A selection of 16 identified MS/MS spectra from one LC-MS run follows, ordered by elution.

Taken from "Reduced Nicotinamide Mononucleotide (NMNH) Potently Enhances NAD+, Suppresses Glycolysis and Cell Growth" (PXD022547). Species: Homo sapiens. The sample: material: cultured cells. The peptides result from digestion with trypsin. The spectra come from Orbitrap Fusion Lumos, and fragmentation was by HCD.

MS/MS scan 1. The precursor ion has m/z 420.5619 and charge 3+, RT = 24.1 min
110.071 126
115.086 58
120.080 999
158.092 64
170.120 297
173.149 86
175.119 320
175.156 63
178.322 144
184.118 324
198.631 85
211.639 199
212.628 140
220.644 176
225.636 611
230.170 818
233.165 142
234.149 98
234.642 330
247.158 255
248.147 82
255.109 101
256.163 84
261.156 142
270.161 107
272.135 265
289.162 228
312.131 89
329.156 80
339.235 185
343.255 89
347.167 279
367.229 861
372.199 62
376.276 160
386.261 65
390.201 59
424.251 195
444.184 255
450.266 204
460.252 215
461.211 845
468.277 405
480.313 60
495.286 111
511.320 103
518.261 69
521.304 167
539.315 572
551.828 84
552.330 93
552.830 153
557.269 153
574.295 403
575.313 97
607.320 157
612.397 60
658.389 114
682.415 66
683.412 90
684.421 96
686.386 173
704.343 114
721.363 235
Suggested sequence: (+229.16)-HTAFIGDRN [confident, 99%]
Modifications: a TMT 6/10/11-plex tag on the N-terminus
Species: Homo sapiens
Explained peaks: 110.071 [immonium H], 120.080 [immonium F], 184.118 [b1²⁺], 225.636 [b2-H2O²⁺], 230.170 [whole tag], 234.642 [b2²⁺], 261.156 [b3-H2O²⁺], 270.161 [b3²⁺], 272.135 [y2-NH3], 289.162 [y2], 329.156 [int(GDR)], 339.235 [a1], 367.229 [b1], 444.184 [y4-NH3], 450.266 [b2-H2O], 461.211 [y4], 468.277 [b2], 511.320 [a3], 521.304 [b3-H2O], 539.315 [b3], 557.269 [y5-NH3], 574.295 [y5], 658.389 [a4], 686.386 [b4], 704.343 [y6-NH3], 721.363 [y6]

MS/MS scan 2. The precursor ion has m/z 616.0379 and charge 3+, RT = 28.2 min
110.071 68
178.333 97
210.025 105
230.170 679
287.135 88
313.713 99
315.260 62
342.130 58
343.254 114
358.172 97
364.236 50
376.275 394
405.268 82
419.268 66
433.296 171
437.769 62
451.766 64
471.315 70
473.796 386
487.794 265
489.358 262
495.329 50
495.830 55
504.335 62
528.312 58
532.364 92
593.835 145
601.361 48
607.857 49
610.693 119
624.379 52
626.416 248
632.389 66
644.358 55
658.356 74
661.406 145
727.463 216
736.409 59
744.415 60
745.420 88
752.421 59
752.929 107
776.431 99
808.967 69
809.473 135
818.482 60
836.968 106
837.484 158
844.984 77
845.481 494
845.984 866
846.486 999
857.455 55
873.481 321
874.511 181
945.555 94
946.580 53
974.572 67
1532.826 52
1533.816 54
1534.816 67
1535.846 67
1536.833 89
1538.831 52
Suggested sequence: (+229.16)-LQEQEK(+229.16)QQK(+229.16) [probable, 90%]
Modifications: a TMT 6/10/11-plex tag on the N-terminus, a TMT 6/10/11-plex tag on K6 and a TMT 6/10/11-plex tag on K9
Species: Homo sapiens
Explained peaks: 230.170 [whole tag], 315.260 [a1], 343.254 [b1], 376.275 [y1], 471.315 [b2], 495.329 [y4²⁺], 495.830 [y4²⁺ iso1], 504.335 [y2], 607.857 [b6²⁺], 632.389 [y3], 752.421 [y8²⁺], 857.455 [b5]
Probable co-eluting peptide: (+229.16)-SK(+229.16)YHPDEVGK(+229.16), charge 3, m/z 616.36; its peaks: 433.296 [y2], 532.364 [y3], 661.406 [y4], 776.431 [y5], 873.481 [y6]

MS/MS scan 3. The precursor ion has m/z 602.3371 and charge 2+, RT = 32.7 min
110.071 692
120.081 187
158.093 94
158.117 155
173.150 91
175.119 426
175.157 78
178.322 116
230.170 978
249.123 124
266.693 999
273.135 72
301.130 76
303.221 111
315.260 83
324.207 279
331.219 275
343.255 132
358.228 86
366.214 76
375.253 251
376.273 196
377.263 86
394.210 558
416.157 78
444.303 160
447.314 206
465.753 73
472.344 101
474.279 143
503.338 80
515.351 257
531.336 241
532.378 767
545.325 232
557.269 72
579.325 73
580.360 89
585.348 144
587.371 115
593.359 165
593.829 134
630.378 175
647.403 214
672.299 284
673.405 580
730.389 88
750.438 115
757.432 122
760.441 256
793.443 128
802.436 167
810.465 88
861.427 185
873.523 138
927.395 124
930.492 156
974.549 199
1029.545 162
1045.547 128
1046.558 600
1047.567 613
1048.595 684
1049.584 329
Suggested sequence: (+229.16)-LMAQEQVR [probable, 90%]
Modifications: a TMT 6/10/11-plex tag on the N-terminus
Species: Homo sapiens
Explained peaks: 158.093 [y1-NH3], 175.119 [y1], 230.170 [whole tag], 315.260 [a1], 343.255 [b1], 545.325 [b3], 593.829 [precursor-NH3²⁺], 730.389 [y6], 802.436 [b5], 861.427 [y7], 930.492 [b6]

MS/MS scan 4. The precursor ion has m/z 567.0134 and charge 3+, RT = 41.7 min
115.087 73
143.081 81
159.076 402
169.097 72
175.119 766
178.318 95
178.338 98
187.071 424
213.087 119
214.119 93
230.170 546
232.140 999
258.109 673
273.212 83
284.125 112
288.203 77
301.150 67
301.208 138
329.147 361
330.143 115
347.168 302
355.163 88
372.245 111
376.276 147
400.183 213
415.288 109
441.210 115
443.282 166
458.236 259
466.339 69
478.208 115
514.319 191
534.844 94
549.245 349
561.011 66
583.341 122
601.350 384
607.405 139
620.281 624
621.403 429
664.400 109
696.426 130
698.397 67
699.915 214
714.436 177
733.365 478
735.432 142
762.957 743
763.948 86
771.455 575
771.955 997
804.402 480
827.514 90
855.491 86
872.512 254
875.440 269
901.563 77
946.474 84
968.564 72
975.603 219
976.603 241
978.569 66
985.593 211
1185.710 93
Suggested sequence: (+229.16)-AAAAARVVLSSAARR [probable, 90%]
Modifications: a TMT 6/10/11-plex tag on the N-terminus
Species: Homo sapiens
Explained peaks: 175.119 [y1], 230.170 [whole tag], 273.212 [a1], 301.208 [b1], 372.245 [b2], 415.288 [a3], 443.282 [b3], 514.319 [b4], 561.011 [precursor-H2O³⁺], 664.400 [y13²⁺], 699.915 [y14²⁺], 762.957 [b14²⁺], 1185.710 [y11]

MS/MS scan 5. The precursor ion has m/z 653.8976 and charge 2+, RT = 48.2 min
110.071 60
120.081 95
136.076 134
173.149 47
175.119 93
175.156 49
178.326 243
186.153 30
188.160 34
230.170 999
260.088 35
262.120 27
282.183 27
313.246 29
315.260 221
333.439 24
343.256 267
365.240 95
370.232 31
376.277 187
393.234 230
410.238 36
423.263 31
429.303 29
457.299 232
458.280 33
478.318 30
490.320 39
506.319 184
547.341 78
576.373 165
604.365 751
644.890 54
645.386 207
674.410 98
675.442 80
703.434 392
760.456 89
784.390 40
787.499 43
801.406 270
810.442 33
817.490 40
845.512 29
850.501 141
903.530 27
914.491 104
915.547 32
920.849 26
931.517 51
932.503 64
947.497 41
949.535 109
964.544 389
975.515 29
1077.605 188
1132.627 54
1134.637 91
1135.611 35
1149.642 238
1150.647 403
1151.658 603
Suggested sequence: (+229.16)-INFVGGNK(+229.16) [confident, 99%]
Modifications: a TMT 6/10/11-plex tag on the N-terminus and a TMT 6/10/11-plex tag on K8
Species: Homo sapiens
Explained peaks: 120.081 [immonium F], 230.170 [whole tag], 262.120 [int(NF)], 315.260 [a1], 343.256 [b1], 376.277 [y1], 429.303 [a2], 457.299 [b2], 490.320 [y2], 547.341 [y3], 576.373 [a3], 604.365 [b3], 644.890 [precursor-H2O²⁺], 645.386 [precursor-NH3²⁺], 675.442 [a4], 703.434 [b4], 760.456 [b5], 850.501 [y6], 903.530 [a7], 914.491 [b7-NH3], 931.517 [b7], 964.544 [y7]
Probable co-eluting peptide: (+229.16)-YLPALQGC(+57.02)R, charge 2, m/z 653.86; its peaks: 175.119 [y1], 506.319 [b2], 674.410 [b4], 787.499 [b5], 801.406 [y7], 915.547 [b6]

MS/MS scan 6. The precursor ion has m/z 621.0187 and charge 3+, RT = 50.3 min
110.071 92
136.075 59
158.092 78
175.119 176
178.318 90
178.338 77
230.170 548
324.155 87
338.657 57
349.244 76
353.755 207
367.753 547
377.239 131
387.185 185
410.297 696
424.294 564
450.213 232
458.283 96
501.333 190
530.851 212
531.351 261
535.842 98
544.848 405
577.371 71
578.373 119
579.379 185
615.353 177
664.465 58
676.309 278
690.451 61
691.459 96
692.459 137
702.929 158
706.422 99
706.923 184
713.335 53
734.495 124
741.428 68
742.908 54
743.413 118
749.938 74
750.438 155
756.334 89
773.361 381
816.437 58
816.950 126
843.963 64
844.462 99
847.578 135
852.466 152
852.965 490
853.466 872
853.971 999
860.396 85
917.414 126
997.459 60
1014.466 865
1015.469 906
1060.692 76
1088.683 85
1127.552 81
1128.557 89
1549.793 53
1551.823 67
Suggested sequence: (+229.16)-FK(+229.16)IPGSPPESMGR [confident, 99%]
Modifications: a TMT 6/10/11-plex tag on the N-terminus and a TMT 6/10/11-plex tag on K2
Species: Homo sapiens
Explained peaks: 158.092 [y1-NH3], 175.119 [y1], 230.170 [whole tag], 324.155 [int(PPE)], 338.657 [y6²⁺], 349.244 [a1], 367.753 [b2²⁺], 377.239 [b1], 387.185 [y7²⁺], 424.294 [b3²⁺], 450.213 [y4], 501.333 [b5²⁺], 535.842 [b6-H2O²⁺], 544.848 [b6²⁺], 676.309 [y6], 706.422 [b9²⁺], 734.495 [b2], 741.428 [b10-NH3²⁺], 742.908 [y12²⁺], 749.938 [b10²⁺], 756.334 [y7-NH3], 773.361 [y7], 843.963 [b12²⁺], 844.462 [b12²⁺ iso1], 847.578 [b3], 860.396 [y8], 917.414 [y9], 1014.466 [y10], 1015.469 [y10 iso1], 1060.692 [a6], 1088.683 [b6], 1127.552 [y11], 1128.557 [y11 iso1]

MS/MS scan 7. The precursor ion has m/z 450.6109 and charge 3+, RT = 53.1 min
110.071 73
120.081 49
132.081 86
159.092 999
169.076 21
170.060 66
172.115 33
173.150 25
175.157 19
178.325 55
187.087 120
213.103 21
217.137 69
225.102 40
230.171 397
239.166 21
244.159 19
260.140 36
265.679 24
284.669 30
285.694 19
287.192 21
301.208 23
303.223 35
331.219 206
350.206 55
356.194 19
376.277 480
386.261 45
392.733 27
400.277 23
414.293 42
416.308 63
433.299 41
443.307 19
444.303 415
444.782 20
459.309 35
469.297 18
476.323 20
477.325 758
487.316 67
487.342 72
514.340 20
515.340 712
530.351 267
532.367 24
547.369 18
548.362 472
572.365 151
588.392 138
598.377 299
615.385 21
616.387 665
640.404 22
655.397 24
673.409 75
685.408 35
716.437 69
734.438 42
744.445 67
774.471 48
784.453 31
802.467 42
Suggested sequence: (+229.16)-TLATWATK(+229.16) [confident, 99%]
Modifications: a TMT 6/10/11-plex tag on the N-terminus and a TMT 6/10/11-plex tag on K8
Species: Homo sapiens
Explained peaks: 159.092 [immonium W], 230.171 [whole tag], 239.166 [y2²⁺], 265.679 [y3-H2O²⁺], 303.223 [a1], 331.219 [b1], 376.277 [y1], 416.308 [a2], 444.303 [b2], 459.309 [y2-H2O], 477.325 [y2], 487.342 [a3], 515.340 [b3], 530.351 [y3-H2O], 548.362 [y3], 588.392 [a4], 598.377 [b4-H2O], 616.387 [b4], 716.437 [y4-H2O], 734.438 [y4], 774.471 [a5], 784.453 [b5-H2O], 802.467 [b5]

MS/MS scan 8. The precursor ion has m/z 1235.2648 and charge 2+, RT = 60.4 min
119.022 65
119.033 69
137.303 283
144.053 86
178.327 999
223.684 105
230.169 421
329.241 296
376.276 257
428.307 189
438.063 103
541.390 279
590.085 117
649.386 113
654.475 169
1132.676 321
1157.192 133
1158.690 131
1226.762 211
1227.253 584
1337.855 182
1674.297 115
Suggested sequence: (+229.16)-VVLIGGK(+229.16)PDRVVEC(+57.02)IK(+229.16) [probable, 90%]
Modifications: a TMT 6/10/11-plex tag on the N-terminus, a TMT 6/10/11-plex tag on K7, carbamidomethylation on C14 and a TMT 6/10/11-plex tag on K16
Species: Homo sapiens
Explained peaks: 230.169 [whole tag], 329.241 [b1], 376.276 [y1], 428.307 [b2], 541.390 [b3], 649.386 [y3], 654.475 [b4], 1132.676 [y7], 1226.762 [precursor-NH3²⁺], 1337.855 [b9]

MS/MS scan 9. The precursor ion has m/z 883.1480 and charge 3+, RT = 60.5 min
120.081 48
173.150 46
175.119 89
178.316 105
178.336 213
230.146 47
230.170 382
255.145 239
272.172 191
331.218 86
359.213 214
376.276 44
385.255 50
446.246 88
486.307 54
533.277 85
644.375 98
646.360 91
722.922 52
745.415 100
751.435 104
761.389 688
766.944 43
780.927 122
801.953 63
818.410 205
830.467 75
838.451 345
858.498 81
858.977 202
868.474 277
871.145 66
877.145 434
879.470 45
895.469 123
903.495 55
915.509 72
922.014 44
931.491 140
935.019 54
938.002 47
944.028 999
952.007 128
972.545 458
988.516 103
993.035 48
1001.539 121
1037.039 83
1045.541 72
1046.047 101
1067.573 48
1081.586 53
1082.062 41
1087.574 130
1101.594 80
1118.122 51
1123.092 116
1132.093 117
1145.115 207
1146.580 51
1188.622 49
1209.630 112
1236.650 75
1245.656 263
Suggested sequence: (+229.16)-ESSLDGLGGTGK(+229.16)DNLTSATLPR [confident, 99%]
Modifications: a TMT 6/10/11-plex tag on the N-terminus and a TMT 6/10/11-plex tag on K12
Species: Homo sapiens
Explained peaks: 175.119 [y1], 230.170 [whole tag], 255.145 [y2-NH3], 272.172 [y2], 331.218 [a1], 359.213 [b1], 385.255 [y3], 446.246 [b2], 486.307 [y4], 533.277 [b3], 644.375 [y6], 646.360 [b4], 722.922 [y11²⁺], 745.415 [y7], 751.435 [y12²⁺], 761.389 [b5], 780.927 [b12²⁺], 801.953 [y13²⁺], 818.410 [b6], 830.467 [y14²⁺], 838.451 [b13²⁺], 858.498 [y8], 858.977 [y15²⁺], 877.145 [precursor-H2O³⁺], 895.469 [b14²⁺], 903.495 [a7], 915.509 [y16²⁺], 931.491 [b7], 935.019 [y17-H2O²⁺], 944.028 [y17²⁺], 952.007 [b15²⁺], 972.545 [y9], 988.516 [b8], 993.035 [y18-NH3²⁺], 1001.539 [y18²⁺], 1037.039 [b17-H2O²⁺], 1045.541 [b9], 1046.047 [b17²⁺], 1081.586 [b18²⁺], 1087.574 [y10], 1101.594 [y20²⁺], 1123.092 [b19-H2O²⁺], 1132.093 [b19²⁺], 1145.115 [y21²⁺], 1146.580 [b10], 1188.622 [b20²⁺]

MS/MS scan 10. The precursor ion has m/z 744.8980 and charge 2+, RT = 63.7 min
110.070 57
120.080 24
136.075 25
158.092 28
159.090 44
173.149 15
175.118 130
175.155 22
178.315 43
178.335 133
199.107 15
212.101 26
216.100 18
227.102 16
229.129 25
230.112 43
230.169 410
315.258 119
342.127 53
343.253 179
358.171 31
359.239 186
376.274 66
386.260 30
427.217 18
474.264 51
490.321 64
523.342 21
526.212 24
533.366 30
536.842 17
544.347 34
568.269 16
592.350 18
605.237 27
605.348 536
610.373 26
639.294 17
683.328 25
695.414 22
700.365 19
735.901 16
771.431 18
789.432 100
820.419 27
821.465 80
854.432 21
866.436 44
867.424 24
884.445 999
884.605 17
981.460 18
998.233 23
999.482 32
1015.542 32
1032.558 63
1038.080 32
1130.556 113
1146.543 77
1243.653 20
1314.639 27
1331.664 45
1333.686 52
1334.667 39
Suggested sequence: (+229.16)-IFDPSPEDIAR [confident, 99%]
Modifications: a TMT 6/10/11-plex tag on the N-terminus
Species: Homo sapiens
Explained peaks: 120.080 [immonium F], 158.092 [y1-NH3], 175.118 [y1], 199.107 [int(PE-CO)], 227.102 [int(PE)], 229.129 [y2-NH3], 230.169 [whole tag], 315.258 [a1], 342.127 [int(PED)], 343.253 [b1], 359.239 [y3], 474.264 [y4], 490.321 [b2], 526.212 [int(PSPED)], 605.348 [b3], 639.294 [int(PSPEDI)], 683.328 [y6-NH3], 700.365 [y6], 735.901 [precursor-H2O²⁺], 771.431 [b5-H2O], 789.432 [b5], 866.436 [y8-H2O], 867.424 [y8-NH3], 884.445 [y8], 981.460 [y9-H2O], 999.482 [y9], 1015.542 [b7], 1130.556 [b8], 1146.543 [y10], 1243.653 [b9]

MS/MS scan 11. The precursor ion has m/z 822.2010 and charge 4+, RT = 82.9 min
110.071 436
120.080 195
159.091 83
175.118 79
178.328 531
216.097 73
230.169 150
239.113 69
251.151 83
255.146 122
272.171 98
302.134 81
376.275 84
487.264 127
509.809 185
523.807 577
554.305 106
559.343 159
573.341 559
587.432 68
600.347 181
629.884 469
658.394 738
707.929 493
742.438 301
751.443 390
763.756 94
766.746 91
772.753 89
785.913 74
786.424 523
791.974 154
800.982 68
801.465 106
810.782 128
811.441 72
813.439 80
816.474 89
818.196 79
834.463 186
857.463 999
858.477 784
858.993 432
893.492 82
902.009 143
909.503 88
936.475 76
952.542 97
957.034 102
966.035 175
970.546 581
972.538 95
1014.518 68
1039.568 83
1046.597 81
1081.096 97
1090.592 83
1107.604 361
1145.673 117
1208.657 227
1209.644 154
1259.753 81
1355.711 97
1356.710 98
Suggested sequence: (+229.16)-K(+229.16)LGC(+57.02)EVLGVSVDSQFTHLAWINTPR [confident, 99%]
Modifications: a TMT 6/10/11-plex tag on the N-terminus, a TMT 6/10/11-plex tag on K1 and carbamidomethylation on C4
Species: Homo sapiens
Explained peaks: 110.071 [immonium H], 120.080 [immonium F], 159.091 [immonium W], 175.118 [y1], 216.097 [int(SQ)], 230.169 [whole tag], 239.113 [int(TH)], 251.151 [int(HL)], 255.146 [y2-NH3], 272.171 [y2], 302.134 [int(SVD)], 487.264 [y4], 523.807 [b5²⁺], 554.305 [y9²⁺], 573.341 [b6²⁺], 587.432 [b1], 600.347 [y5], 629.884 [b7²⁺], 658.394 [b8²⁺], 707.929 [b9²⁺], 742.438 [b10-H2O²⁺], 751.443 [b10²⁺], 772.753 [b17³⁺], 785.913 [y13²⁺], 786.424 [y6], 791.974 [b11-H2O²⁺], 800.982 [b11²⁺], 857.463 [y7], 893.492 [b13-NH3²⁺], 902.009 [b13²⁺], 936.475 [y16²⁺], 952.542 [y8-H2O], 957.034 [b14-H2O²⁺], 966.035 [b14²⁺], 970.546 [y8], 1014.518 [y18²⁺], 1039.568 [b15²⁺], 1046.597 [b5], 1081.096 [b16-H2O²⁺], 1090.592 [y9-NH3], 1107.604 [y9], 1145.673 [b6], 1208.657 [y10], 1355.711 [y11], 1356.710 [y11 iso1]

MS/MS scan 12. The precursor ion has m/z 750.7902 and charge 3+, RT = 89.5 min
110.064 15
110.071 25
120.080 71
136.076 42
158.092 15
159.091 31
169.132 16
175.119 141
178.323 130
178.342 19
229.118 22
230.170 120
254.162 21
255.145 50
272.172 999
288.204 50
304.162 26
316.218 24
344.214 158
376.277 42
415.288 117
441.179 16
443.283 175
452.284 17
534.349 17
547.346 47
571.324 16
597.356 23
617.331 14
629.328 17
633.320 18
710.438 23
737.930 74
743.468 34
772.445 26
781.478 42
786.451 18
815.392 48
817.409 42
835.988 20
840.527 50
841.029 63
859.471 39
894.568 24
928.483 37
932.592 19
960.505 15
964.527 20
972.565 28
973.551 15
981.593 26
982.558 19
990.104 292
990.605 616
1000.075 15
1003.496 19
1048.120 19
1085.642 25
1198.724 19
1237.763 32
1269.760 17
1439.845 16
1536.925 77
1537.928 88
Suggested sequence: (+229.16)-NVPGLAILLSK(+229.16)DALDPR [confident, 99%]
Modifications: a TMT 6/10/11-plex tag on the N-terminus and a TMT 6/10/11-plex tag on K11
Species: Homo sapiens
Explained peaks: 158.092 [y1-NH3], 175.119 [y1], 229.118 [int(LD)], 230.170 [whole tag], 254.162 [y2-H2O], 255.145 [y2-NH3], 272.172 [y2], 316.218 [a1], 344.214 [b1], 415.288 [a2], 443.283 [b2], 452.284 [int(PGLAI)], 571.324 [y5], 597.356 [b4], 710.438 [b5], 781.478 [b6], 840.527 [b12²⁺], 841.029 [b12²⁺ iso1], 894.568 [b7], 932.592 [b14²⁺], 981.593 [b15-NH3²⁺], 990.104 [b15²⁺], 990.605 [b15²⁺ iso1]

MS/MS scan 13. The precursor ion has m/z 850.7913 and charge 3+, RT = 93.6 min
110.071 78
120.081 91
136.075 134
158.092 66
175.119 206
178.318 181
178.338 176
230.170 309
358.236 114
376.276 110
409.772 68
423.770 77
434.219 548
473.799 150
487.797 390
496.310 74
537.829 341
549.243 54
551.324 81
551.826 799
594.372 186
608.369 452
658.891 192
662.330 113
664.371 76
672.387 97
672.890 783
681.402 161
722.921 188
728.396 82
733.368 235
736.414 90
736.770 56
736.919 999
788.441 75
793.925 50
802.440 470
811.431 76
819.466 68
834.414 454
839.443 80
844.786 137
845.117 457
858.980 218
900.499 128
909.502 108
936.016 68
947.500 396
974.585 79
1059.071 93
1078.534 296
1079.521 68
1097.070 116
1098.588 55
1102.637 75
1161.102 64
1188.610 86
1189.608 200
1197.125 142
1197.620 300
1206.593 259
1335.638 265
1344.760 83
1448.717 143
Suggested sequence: (+229.16)-QK(+229.16)MQQLEQMLTALDQMR [confident, 99%]
Modifications: a TMT 6/10/11-plex tag on the N-terminus and a TMT 6/10/11-plex tag on K2
Species: Homo sapiens
Explained peaks: 158.092 [y1-NH3], 175.119 [y1], 230.170 [whole tag], 423.770 [b3²⁺], 434.219 [y3], 487.797 [b4²⁺], 549.243 [y4], 551.826 [b5²⁺], 608.369 [b6²⁺], 662.330 [y5], 664.371 [b7-NH3²⁺], 672.890 [b7²⁺], 728.396 [b8-NH3²⁺], 733.368 [y6], 736.919 [b8²⁺], 793.925 [b9-NH3²⁺], 802.440 [b9²⁺], 834.414 [y7], 844.786 [precursor-H2O³⁺], 845.117 [precursor-NH3³⁺], 858.980 [b10²⁺], 900.499 [b11-H2O²⁺], 909.502 [b11²⁺], 936.016 [b12-H2O²⁺], 947.500 [y8], 974.585 [b4], 1059.071 [b14²⁺], 1078.534 [y9], 1097.070 [y16²⁺], 1102.637 [b5], 1188.610 [b16²⁺], 1206.593 [y10], 1335.638 [y11], 1344.760 [b7], 1448.717 [y12]

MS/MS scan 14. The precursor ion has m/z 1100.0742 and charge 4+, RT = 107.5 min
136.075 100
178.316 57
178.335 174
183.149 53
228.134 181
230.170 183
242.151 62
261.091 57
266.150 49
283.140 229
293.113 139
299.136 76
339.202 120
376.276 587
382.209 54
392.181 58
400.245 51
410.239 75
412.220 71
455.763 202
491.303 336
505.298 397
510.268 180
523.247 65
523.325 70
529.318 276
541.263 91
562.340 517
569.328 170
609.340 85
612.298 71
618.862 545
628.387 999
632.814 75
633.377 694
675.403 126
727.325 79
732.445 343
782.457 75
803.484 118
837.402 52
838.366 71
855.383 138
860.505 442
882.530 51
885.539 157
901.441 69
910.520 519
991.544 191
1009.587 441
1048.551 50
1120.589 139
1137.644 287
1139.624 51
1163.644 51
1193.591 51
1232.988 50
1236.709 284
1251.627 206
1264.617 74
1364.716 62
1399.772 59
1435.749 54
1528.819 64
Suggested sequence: (+229.16)-AIDVPGQVQVYELQPSNLEADQPLQAIMEMGAVAADK(+229.16) [confident, 99%]
Modifications: a TMT 6/10/11-plex tag on the N-terminus and a TMT 6/10/11-plex tag on K37
Species: Homo sapiens
Explained peaks: 136.075 [immonium Y], 228.134 [int(QV)], 230.170 [whole tag], 242.151 [int(LQ)], 261.091 [int(ME)], 283.140 [int(PGQ)], 293.113 [int(YE)], 299.136 [int(PSN)], 339.202 [int(LQP)], 376.276 [y1], 382.209 [int(VPGQ)], 392.181 [int(VYE)], 410.239 [int(PLQA)], 412.220 [int(PSNL)], 491.303 [y2], 510.268 [int(PGQVQ)], 523.325 [int(PLQAI)], 529.318 [b3], 541.263 [int(PSNLE)], 562.340 [y3], 609.340 [int(PGQVQV)], 612.298 [int(PSNLEA)], 628.387 [b4], 633.377 [y4], 732.445 [y5], 782.457 [b6], 803.484 [y6], 860.505 [y7], 882.530 [a7], 910.520 [b7], 991.544 [y8], 1009.587 [b8], 1120.589 [y9], 1137.644 [b9], 1236.709 [b10], 1251.627 [y10], 1364.716 [y11], 1399.772 [b11], 1435.749 [y12], 1528.819 [b12]

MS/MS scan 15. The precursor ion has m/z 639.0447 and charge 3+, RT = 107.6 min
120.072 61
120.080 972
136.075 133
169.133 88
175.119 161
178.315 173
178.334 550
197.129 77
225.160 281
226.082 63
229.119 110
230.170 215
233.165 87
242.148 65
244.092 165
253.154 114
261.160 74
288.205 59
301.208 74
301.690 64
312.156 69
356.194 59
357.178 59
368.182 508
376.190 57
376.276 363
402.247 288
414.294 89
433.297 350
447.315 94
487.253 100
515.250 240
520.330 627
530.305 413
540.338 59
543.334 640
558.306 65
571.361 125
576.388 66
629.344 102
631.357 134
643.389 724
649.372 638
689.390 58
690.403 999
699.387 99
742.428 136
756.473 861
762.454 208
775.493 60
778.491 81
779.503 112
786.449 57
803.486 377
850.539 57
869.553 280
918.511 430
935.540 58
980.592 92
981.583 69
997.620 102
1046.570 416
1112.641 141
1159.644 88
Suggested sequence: (+229.16)-ALEFLDQLLLQNIR [confident, 99%]
Modifications: a TMT 6/10/11-plex tag on the N-terminus
Species: Homo sapiens
Explained peaks: 120.080 [immonium F], 175.119 [y1], 229.119 [int(LD)], 230.170 [whole tag], 233.165 [int(FL-CO)], 242.148 [int(QL)], 244.092 [int(DQ)], 261.160 [int(FL)], 288.205 [y2], 301.208 [b1], 356.194 [int(LQN)], 357.178 [int(LDQ)], 376.190 [int(FLD)], 402.247 [y3], 414.294 [b2], 530.305 [y4], 543.334 [b3], 643.389 [y5], 690.403 [b4], 756.473 [y6], 775.493 [a5], 803.486 [b5], 869.553 [y7], 918.511 [b6], 980.592 [y8-NH3], 997.620 [y8], 1046.570 [b7], 1112.641 [y9]

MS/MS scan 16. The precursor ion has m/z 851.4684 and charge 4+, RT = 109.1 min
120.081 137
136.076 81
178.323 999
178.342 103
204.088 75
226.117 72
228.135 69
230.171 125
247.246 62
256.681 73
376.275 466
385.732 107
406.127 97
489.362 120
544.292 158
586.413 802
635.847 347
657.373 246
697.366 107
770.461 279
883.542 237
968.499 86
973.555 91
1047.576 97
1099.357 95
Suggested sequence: (+229.16)-GEQILLSDNAASLAVQAFLQMC(+57.02)NLPIK(+229.16) [probable, 90%]
Modifications: a TMT 6/10/11-plex tag on the N-terminus, carbamidomethylation on C22 and a TMT 6/10/11-plex tag on K27
Species: Homo sapiens
Explained peaks: 120.081 [immonium F], 228.135 [int(VQ)], 230.171 [whole tag], 376.275 [y1], 489.362 [y2], 544.292 [b3], 586.413 [y3], 657.373 [b4], 770.461 [b5], 883.542 [b6], 973.555 [y6]